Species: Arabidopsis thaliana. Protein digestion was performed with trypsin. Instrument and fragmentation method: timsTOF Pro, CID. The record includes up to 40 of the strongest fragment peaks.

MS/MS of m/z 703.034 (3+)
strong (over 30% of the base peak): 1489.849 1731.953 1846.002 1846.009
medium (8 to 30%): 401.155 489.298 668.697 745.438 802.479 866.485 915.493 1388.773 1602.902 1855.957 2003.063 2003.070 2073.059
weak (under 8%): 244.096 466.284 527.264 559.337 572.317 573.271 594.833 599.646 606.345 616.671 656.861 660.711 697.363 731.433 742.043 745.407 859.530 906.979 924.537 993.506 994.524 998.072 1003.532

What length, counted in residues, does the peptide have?
17 residues.

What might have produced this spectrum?
1. NFNEITSIEEAKELWKR | very strong

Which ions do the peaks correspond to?
244.096: internal NE, 489.298: y3, 594.833: y9 2+, 697.363: parent-NH3 3+, 731.433: y5, 745.407: y12 2+, 859.530: y6, 866.485: y14 2+, 1388.773: y11, 1602.902: y13, 1731.953: y14, 1846.002: y15